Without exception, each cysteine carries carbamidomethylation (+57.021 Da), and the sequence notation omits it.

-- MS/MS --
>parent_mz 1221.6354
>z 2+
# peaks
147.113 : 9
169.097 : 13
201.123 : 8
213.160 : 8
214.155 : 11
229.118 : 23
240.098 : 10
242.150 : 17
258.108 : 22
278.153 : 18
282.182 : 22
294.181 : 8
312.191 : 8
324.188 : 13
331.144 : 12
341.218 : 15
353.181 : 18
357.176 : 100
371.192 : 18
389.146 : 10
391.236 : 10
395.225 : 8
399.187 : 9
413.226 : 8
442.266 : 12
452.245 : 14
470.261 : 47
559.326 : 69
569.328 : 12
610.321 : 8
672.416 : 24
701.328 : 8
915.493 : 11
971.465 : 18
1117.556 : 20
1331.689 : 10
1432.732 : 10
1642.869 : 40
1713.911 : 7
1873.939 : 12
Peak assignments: 147.113 is y1, 169.097 is AP internal, 201.123 is a2, 213.160 is LV internal, 214.155 is QL-CO internal, 229.118 is b2, 240.098 is EQ-H2O internal, 242.150 is QL internal, 258.108 is EQ internal, 278.153 is y2, 282.182 is APL internal, 294.181 is PLT-H2O internal, 312.191 is PLT internal, 331.144 is VCA internal, 341.218 is QLV internal, 353.181 is EQL-H2O internal, 357.176 is b3, 371.192 is EQL internal, 391.236 is y3, 442.266 is a4, 452.245 is b4-H2O, 470.261 is b4, 559.326 is y5, 569.328 is b5, 672.416 is y6, 915.493 is y8, 1117.556 is y10, 1331.689 is y12, 1432.732 is y13, 1642.869 is y15, 1713.911 is y16, 1873.939 is y17
First choice: VEQLVCAPLTTISDQDLPAIMK (high)
Precursor error: +0.7 ppm | Explained intensity: 89% | Bond coverage: 15 of 21 | Neutral mass: 2441.256 Da | Residues the ladder does not order: V1-E2, P8-L9, T11-I12, S13-D14, Q15-D16, P18-A19

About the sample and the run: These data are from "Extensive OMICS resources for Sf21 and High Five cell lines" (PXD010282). The study covers Spodoptera frugiperda and Trichoplusia ni. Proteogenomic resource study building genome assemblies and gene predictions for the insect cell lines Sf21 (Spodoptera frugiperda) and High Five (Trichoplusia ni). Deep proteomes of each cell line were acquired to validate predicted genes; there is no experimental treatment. Experimental condition: strain: Sf21; material: cells; extract: tryptic peptides, high pH reversed-phase prefractionated; method: MaxQuant Andromeda peak list, HCD FTMS. The protease used was trypsin. Where isotope peaks gave a fragment's charge, it was converted to its singly charged m/z.